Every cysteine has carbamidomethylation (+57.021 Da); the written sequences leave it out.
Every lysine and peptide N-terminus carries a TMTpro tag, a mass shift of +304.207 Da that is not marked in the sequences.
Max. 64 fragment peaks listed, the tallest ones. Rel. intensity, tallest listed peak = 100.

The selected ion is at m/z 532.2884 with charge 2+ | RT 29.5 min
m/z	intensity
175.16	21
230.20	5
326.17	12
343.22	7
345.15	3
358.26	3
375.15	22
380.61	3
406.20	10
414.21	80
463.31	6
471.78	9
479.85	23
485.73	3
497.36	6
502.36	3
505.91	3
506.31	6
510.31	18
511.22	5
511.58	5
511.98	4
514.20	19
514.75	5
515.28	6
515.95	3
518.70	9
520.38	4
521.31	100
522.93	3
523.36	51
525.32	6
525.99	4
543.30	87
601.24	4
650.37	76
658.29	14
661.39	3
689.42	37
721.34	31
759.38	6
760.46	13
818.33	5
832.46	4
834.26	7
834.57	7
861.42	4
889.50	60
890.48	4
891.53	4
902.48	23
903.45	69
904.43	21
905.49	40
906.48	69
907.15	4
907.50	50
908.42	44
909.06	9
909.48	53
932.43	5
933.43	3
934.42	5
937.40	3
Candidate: TDEAPAR, 99%
Modified residues: only the fixed ones
Elemental formula: C38[13C]7H75N11[15N]2O16
Monoisotopic mass: 1062.5630 Da
Error: -0.7 ppm
Explained intensity: 46%
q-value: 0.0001
Order not fixed by the main ion series: none
Peak labels:
- y1, 175.16
- y3-NH3, 326.17
- y3, 343.22
- b1, 406.20
- y4, 414.21
- b2, 521.31
- parent-H2O^2, 523.36
- y5-H2O, 525.32
- y5, 543.30
- b3, 650.37
- y6, 658.29
- b4, 721.34
- b5, 818.33
- b6, 889.50
- b6 13C, 890.48

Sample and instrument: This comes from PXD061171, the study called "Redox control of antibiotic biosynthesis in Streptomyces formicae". Origin (species): Streptomyces formicae. The sample: material: whole-cell biomass; medium: SFM agar; time: 5 days growth. Peptides were produced with trypsin as the protease. Instrument: Orbitrap Eclipse, CID. Fragment m/z values are accurate only to about 0.5.